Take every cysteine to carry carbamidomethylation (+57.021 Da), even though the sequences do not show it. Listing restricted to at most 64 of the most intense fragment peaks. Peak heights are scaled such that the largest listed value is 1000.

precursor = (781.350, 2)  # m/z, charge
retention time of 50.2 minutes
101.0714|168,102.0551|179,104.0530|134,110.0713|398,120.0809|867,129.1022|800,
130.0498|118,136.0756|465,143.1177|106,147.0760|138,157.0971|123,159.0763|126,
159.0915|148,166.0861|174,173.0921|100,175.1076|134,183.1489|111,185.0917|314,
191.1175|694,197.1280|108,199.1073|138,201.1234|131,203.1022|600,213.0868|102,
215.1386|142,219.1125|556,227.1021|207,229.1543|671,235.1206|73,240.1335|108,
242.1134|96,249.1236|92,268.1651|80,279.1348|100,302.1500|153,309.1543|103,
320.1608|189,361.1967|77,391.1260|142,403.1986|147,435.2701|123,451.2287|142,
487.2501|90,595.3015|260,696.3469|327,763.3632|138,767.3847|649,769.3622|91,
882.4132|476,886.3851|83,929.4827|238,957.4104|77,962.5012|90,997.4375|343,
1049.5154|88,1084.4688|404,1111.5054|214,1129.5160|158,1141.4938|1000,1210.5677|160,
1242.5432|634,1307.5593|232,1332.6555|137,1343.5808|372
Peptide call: AFTTGSDDATCRLF (prob. 99%)
Molecular formula: C66H100N18O24S
Intensity explained: 55%
Protein: Guanine nucleotide-binding protein G(I)/G(S)/G(T) subunit beta-2 (Gnb2, P62880)
Residues: 240-253
Precursor neutral mass: 1560.685 Da
Interpreted peaks: 120.0809 [F immonium] | 159.0763 [int(TG)] | 166.0861 [y1] | 173.0921 [int(AT)] | 175.1076 [int(TT-28)] | 185.0917 [int(TT-18)] | 191.1175 [a2] | 203.1022 [int(TT)] | 219.1125 [b2] | 249.1236 [int(FT)] | 302.1500 [b3-18] | 320.1608 [b3] | 403.1986 [b4-18] | 435.2701 [y3] | 595.3015 [y4] | 696.3469 [y5] | 767.3847 [y6] | 882.4132 [y7] | 997.4375 [y8] | 1084.4688 [y9] | 1141.4938 [y10] | 1242.5432 [y11] | 1343.5808 [y12]

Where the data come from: Species sampled: Mus musculus. Peptidomics of mouse enteroendocrine cells (FACS-purified NeuroD1/YFP-positive cells), gastrointestinal tissue and primary intestinal culture supernatants to identify novel gut-derived peptides. Designs include regional comparison along the gut, basal versus forskolin/IBMX/glucose-stimulated secretion, and lean versus high fat diet-fed mice. Selected candidate peptides were then tested in vivo for effects on glucose tolerance. Was there a digestion step? No, the peptides were measured without protease treatment. Instrument of acquisition: Q Exactive.